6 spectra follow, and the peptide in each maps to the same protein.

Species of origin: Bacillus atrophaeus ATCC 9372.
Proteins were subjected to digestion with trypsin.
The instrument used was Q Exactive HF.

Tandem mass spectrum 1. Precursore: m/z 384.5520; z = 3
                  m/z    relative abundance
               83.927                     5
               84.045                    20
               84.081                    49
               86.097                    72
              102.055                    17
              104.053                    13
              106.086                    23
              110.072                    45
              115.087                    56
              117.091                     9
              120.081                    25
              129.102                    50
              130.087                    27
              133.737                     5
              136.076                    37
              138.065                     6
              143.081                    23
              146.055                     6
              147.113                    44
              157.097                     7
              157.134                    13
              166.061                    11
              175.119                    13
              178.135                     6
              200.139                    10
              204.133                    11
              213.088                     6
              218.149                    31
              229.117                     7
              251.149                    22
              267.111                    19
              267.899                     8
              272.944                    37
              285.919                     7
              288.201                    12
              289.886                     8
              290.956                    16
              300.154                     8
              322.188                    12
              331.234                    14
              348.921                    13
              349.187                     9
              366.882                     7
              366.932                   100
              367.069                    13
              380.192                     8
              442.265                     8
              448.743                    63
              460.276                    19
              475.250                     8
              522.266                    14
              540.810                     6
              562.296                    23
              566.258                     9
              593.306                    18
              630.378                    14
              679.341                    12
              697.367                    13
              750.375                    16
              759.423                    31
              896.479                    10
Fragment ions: y1 +K = 147.113, y2 +A = 218.149, y3 +I = 331.234, y4 +E = 460.276, y6 +AV = 630.378, y7 +E = 759.423, y8 +H = 896.479, y8²⁺ = 448.743, y10²⁺ +AI = 540.810, b2 +AA = 143.081, b5 +IHE = 522.266, b6 +A = 593.306, y1-H2O = 129.102, y1-NH3 = 130.087, y2-H2O = 200.139, y4-H2O = 442.265, a2 = 115.087, int(VE) = 229.117, int(IH) = 251.149, int(HE) = 267.111, int(EAV) = 300.154, int(AIH) = 322.188, int(IHE) = 380.192, imm(E-H2O) = 84.045, imm(K-NH3) = 84.081, imm(L/I) = 86.097, imm(E) = 102.055, imm(H) = 110.072
Call: AAIHEAVEIAK, very strong

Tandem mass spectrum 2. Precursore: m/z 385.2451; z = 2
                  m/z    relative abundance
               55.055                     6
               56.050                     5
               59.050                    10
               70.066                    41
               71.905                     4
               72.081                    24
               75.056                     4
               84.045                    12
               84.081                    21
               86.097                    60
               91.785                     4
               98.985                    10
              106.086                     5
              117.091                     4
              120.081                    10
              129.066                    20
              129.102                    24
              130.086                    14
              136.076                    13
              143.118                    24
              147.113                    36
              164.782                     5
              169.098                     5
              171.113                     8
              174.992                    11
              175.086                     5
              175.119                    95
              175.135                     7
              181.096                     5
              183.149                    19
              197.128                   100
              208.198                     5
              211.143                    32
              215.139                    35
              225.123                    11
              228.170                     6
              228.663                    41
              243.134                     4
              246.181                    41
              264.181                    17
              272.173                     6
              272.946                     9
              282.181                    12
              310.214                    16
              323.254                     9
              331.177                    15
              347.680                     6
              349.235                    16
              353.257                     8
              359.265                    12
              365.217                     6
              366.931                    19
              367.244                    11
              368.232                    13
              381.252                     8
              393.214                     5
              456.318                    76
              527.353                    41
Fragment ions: y1 +K = 147.113, y2 +V = 246.181, y3 +L = 359.265, y4 +P = 456.318, y4²⁺ = 228.663, y5 +A = 527.353, y5²⁺ = 264.181, b2 +EI = 243.134, y1-H2O = 129.102, y1-NH3 = 130.086, y2-H2O = 228.170, b2-H2O = 225.123, b4-H2O = 393.214, a2 = 215.139, int(AP) = 169.098, int(PL-CO) = 183.149, int(PL) = 211.143, int(IAP) = 282.181, int(PLV) = 310.214, int(APLV) = 381.252, imm(P) = 70.066, imm(V) = 72.081, imm(E-H2O) = 84.045, imm(K-NH3) = 84.081, imm(L/I) = 86.097
Call: EIAPLVK, very strong

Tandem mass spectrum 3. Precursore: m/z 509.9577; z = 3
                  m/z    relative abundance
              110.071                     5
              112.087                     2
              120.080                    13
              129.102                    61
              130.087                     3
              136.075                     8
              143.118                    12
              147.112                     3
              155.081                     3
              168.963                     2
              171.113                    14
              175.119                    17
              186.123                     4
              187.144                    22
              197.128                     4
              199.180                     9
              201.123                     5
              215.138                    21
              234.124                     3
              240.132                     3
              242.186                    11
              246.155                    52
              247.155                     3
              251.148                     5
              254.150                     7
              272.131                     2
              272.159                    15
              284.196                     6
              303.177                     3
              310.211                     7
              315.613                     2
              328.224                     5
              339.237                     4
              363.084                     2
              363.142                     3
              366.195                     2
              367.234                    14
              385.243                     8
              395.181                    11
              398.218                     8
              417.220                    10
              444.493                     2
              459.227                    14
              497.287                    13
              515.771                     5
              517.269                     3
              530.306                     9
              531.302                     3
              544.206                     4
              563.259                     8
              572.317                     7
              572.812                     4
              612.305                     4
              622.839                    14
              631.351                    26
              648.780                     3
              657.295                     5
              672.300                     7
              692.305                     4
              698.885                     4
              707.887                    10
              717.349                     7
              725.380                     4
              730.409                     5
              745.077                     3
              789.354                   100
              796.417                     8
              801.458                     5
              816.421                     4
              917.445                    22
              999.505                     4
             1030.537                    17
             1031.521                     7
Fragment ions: y1 +R = 175.119, y2 +A = 246.155, y5 +AMD = 563.259, y6 +E = 692.305, y7 +P = 789.354, y7²⁺ = 395.181, y8 +K = 917.445, y8²⁺ = 459.227, y9 +I = 1030.537, y9²⁺ = 515.771, y10²⁺ +I = 572.317, y11²⁺ +T = 622.839, y13²⁺ +GL = 707.887, b2 +LG = 171.113, b3 +L = 284.196, b4 +T = 385.243, y13-H2O²⁺ = 698.885, b4-H2O = 367.234, a2 = 143.118, int(LT-CO) = 187.144, int(LT-H2O) = 197.128, int(LT) = 215.138, int(IK) = 242.186, int(GLT-H2O) = 254.150, int(GLT) = 272.159, int(LTI-H2O) = 310.211, int(LTI) = 328.224, int(IKP) = 339.237, int(PEAMD) = 544.206, imm(R-NH3) = 112.087
Call: LGLTIIKPEAMDAR, very strong

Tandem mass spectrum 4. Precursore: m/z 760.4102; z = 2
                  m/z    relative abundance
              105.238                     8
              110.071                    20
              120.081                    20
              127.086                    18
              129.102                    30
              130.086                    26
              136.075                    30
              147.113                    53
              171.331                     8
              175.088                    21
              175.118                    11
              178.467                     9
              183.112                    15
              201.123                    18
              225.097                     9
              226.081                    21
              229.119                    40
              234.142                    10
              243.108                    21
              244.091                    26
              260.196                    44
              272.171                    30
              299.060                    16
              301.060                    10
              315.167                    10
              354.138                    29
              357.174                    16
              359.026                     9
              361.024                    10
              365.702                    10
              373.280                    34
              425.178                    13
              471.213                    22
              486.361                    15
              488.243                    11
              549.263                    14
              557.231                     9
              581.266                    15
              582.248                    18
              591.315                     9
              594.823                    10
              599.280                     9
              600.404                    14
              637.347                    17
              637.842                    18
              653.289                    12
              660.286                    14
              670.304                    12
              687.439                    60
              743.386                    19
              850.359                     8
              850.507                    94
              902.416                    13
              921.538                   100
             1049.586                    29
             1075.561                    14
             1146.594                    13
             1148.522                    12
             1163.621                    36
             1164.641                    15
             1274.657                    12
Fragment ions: y1 +K = 147.113, y2 +L = 260.196, y3 +L = 373.280, y4 +L = 486.361, y5 +N = 600.404, y6 +S = 687.439, y7 +Y = 850.507, y8 +A = 921.538, y9 +Q = 1049.586, y10 +N = 1163.621, b2 +LD = 229.119, b3 +Q = 357.174, b4 +N = 471.213, b5 +Q = 599.280, b6 +A = 670.304, y1-H2O = 129.102, y1-NH3 = 130.086, y10-NH3 = 1146.594, y11-NH3 = 1274.657, y11-H2O²⁺ = 637.347, y11-NH3²⁺ = 637.842, b5-H2O = 581.266, b5-NH3 = 582.248, b6-NH3 = 653.289, b8-H2O = 902.416, a2 = 201.123, int(QN) = 243.108, int(DQ) = 244.091, int(SNL) = 315.167, imm(Y) = 136.075
Call: LDQNQAYSNLLLK, very strong

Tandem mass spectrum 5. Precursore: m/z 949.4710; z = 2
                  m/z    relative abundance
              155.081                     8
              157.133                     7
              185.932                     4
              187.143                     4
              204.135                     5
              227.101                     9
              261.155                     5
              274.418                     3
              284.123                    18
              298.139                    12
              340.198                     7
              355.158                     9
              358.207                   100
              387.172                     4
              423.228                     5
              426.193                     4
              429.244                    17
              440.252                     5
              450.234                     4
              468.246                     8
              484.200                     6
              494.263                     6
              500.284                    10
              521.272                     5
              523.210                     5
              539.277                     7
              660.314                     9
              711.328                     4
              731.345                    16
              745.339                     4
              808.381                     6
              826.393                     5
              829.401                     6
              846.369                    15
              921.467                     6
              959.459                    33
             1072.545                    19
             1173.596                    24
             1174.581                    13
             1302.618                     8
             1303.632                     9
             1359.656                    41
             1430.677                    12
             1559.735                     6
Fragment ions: y2 +GK = 204.135, y3 +G = 261.155, y4 +P = 358.207, y5 +A = 429.244, y6 +A = 500.284, y7 +C(+57.02) = 660.314, y8 +A = 731.345, y9 +D = 846.369, y10 +L = 959.459, y11 +I = 1072.545, y12 +T = 1173.596, y13 +E = 1302.618, y14 +G = 1359.656, y15 +A = 1430.677, y16 +E = 1559.735, b5 = 468.246, b6 +A = 539.277, b9 +GET = 826.393, y4-H2O = 340.198, b5-H2O = 450.234, b6-H2O = 521.272, b9-H2O = 808.381, b10-H2O = 921.467, a2 = 157.133, a5 = 440.252, int(GP) = 155.081, int(PE) = 227.101, int(GPE) = 284.123, int(PEA) = 298.139, int(GPEA) = 355.158, int(PEAGE) = 484.200, y13+i = 1303.632
Call: ALGPEAGETILDAC(+57.02)AAPGGK, very strong

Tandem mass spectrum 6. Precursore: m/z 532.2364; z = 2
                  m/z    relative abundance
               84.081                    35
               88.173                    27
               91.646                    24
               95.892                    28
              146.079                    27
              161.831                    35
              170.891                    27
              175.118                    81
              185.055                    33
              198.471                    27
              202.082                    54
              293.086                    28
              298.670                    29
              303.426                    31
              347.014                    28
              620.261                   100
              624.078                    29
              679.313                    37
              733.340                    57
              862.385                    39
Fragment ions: y1 +R = 175.118, y5 = 620.261, y6 +L = 733.340, y7 +E = 862.385, b2 +SN = 202.082, b2-NH3 = 185.055
Call: SNELSDQDR, very strong

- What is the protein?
  16S rRNA (cytosine(967)-C(5))-methyltransferase (BATR1942_05665, A0ABM5LW38).

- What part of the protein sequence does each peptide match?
  LDQNQAYSNLLLK (17-29), SNELSDQDR (34-42), AAIHEAVEIAK (98-108), ALGPEAGETILDACAAPGGK (246-265), LGLTIIKPEAMDAR (299-312), EIAPLVK (366-372).

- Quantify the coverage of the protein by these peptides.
  Coverage by residue: 74 of 447 (17%).